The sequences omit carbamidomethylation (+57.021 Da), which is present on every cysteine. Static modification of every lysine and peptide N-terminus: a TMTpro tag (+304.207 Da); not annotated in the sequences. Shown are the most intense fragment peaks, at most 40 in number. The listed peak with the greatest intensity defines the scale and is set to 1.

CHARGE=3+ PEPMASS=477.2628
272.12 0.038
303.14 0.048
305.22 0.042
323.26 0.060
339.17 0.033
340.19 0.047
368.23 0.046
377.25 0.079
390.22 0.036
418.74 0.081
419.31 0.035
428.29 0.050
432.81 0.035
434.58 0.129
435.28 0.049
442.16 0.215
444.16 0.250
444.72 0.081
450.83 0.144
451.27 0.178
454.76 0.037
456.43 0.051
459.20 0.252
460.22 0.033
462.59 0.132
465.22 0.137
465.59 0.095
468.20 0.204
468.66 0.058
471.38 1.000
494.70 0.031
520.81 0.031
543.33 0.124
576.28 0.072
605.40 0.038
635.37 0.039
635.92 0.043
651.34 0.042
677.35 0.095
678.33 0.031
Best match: HTPLTGEAGSR
Certainty: 0.98
Explained intensity: 48%
Bond coverage: 6 of 10
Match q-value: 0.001
Protein: Acetate kinase (ackA, A0A291QG80)
Taxon: Streptomyces formicae
Neutral mass: 1428.767 Da
Identified fragments: 339.17 -> y7²⁺ | 390.22 -> y4 | 418.74 -> b5-H2O²⁺ | 442.16 -> b1 | 444.16 -> y9²⁺ | 456.43 -> b6²⁺ | 471.38 -> parent-H2O³⁺ | 520.81 -> b7²⁺ | 543.33 -> b2 | 576.28 -> y6 | 677.35 -> y7 | 678.33 -> y7 isotope

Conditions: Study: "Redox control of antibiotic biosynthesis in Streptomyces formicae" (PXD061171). The sample originates from Streptomyces formicae. Sample conditions: material: whole-cell biomass; medium: SFM agar; time: 5 days growth. Proteins were proteolysed with trypsin. Spectra were acquired by CID fragmentation; the instrument was Orbitrap Eclipse. Low-resolution MS/MS; allow 0.5 m/z on fragment masses.